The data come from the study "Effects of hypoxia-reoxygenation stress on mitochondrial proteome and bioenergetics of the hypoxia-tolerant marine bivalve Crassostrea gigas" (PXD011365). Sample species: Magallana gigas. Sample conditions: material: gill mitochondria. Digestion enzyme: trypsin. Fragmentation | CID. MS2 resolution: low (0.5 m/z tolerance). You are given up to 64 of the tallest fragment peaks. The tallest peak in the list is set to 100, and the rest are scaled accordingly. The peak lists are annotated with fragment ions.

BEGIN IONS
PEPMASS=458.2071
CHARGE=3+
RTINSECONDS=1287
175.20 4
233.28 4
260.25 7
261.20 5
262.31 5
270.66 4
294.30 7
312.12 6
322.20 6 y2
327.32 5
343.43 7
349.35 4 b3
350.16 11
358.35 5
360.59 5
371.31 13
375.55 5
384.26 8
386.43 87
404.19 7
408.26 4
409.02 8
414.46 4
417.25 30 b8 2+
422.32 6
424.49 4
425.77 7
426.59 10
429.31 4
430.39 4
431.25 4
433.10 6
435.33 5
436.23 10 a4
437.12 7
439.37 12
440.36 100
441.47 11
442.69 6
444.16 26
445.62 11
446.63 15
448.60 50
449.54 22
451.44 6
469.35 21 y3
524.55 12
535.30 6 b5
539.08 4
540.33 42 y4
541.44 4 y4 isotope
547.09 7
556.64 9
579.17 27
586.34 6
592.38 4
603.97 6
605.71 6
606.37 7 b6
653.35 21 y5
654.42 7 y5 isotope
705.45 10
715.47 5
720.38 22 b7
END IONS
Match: HNPDAANLAM[+15.9949]M[+15.9949]R - 99%
Calculated monoisotopic mass: 1371.6024 Da | Precursor mass error: -2.1 ppm | Cleavages seen: 7 of 11 | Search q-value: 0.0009